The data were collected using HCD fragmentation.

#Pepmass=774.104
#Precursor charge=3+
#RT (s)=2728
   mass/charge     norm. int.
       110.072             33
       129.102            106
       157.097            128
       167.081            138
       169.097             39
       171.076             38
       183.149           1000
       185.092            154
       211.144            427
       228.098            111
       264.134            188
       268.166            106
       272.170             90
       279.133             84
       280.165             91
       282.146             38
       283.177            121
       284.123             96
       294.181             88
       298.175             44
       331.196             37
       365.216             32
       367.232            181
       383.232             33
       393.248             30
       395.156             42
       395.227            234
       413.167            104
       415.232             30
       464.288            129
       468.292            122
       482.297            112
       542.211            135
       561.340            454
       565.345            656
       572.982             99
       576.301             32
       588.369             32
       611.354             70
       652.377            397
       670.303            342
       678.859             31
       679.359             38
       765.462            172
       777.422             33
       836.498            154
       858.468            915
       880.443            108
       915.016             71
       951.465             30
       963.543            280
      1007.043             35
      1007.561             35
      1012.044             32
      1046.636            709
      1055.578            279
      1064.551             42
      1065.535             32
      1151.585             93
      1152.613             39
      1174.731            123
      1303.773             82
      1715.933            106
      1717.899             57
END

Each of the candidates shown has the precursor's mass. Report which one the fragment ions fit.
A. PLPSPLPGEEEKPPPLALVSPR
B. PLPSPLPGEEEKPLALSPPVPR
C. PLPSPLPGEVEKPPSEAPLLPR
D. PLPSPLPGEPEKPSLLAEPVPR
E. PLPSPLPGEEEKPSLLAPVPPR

The peptide is PLPSPLPGEEEKPLALSPPVPR (B).

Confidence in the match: high
Marked peaks: {"272.170": "y2", "468.292": "y4", "565.345": "y5", "283.177": "y5++", "652.377": "y6", "765.462": "y7", "383.232": "y7++", "836.498": "y8", "1046.636": "y10", "1174.731": "y11", "1303.773": "y12", "1715.933": "y16", "858.468": "y16++", "915.016": "y17++", "963.543": "y18++", "1055.578": "y20++", "211.144": "b2", "395.227": "b4", "183.149": "a2", "367.232": "a4", "157.097": "int(PS-CO)", "167.081": "int(PS-H2O)", "185.092": "int(PS)", "264.134": "int(PSP-H2O)", "268.166": "int(LPG)", "280.165": "int(LPS-H2O)", "282.146": "int(PSP)", "284.123": "int(PGE)", "294.181": "int(PPV)", "298.175": "int(LPS)", "365.216": "int(PLPG)", "413.167": "int(PGEE)", "482.297": "int(PLALS)", "542.211": "int(PGEEE)", "670.303": "int(PGEEEK)"}